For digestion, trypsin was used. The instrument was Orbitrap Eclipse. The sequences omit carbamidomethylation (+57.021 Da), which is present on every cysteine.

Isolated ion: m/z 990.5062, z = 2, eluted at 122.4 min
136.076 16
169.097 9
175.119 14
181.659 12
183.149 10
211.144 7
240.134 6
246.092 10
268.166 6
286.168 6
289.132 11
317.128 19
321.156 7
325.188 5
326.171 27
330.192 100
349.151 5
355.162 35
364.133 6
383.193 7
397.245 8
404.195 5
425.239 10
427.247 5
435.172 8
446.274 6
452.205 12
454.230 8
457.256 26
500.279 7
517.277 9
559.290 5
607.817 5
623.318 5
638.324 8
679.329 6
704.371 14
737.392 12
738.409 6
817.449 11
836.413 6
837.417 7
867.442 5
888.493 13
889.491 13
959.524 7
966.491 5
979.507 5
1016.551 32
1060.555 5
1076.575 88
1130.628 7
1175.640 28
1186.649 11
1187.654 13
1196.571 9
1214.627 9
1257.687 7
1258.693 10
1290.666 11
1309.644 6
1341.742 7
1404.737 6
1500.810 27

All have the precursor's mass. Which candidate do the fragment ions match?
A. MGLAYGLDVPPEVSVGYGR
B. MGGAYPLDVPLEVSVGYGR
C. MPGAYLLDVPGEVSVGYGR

Option: B; peptide: MGGAYPLDVPLEVSVGYGR.

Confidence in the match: highly likely, 90%
Fragment ions:
1076.575: y10
1175.640: y11
1500.810: y14
326.171: internal PLD
317.128: b4
136.076: Imm-Y
175.119: y1
737.392: y7
289.132: a4
1290.666: y12
246.092: b3
425.239: internal PLDV
638.324: y6
349.151: internal GGAY